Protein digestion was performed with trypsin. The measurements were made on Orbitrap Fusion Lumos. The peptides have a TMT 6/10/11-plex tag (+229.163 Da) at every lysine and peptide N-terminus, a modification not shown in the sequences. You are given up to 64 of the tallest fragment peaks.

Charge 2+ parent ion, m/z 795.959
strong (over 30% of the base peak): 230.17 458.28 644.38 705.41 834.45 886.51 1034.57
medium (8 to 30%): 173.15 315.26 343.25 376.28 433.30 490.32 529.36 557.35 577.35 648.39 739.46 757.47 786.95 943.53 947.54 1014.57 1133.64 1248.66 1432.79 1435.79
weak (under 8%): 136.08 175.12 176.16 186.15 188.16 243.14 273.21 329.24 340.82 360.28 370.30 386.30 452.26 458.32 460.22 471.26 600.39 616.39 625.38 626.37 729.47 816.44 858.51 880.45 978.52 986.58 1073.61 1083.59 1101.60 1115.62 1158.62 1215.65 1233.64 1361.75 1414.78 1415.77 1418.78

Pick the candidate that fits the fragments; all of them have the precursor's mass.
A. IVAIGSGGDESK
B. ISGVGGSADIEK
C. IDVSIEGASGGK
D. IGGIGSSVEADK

Answer: C
The matched b and y ions number 4 for A, 4 for B, 22 for C and 4 for D.

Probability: 99%
Annotated peaks:
458.28,b2
230.17,tag ion
705.41,y6
644.38,b4
1034.57,y9
886.51,b6
834.45,y7
1133.64,y10
577.35,y4
315.26,a1
1248.66,y11
557.35,b3
376.28,y1
343.25,b1
490.32,y3
757.47,b5
947.54,y8
1014.57,b8
648.39,y5
943.53,b7
786.95,precursor-H2O++
529.36,a3
739.46,b5-H2O
433.30,y2
816.44,y7-H2O
729.47,a5
626.37,b4-H2O
616.39,a4
1101.60,b9
986.58,a8
1158.62,b10
1083.59,b9-H2O
858.51,a6
1073.61,a9
1115.62,y10-H2O
1215.65,b11
243.14,IE internal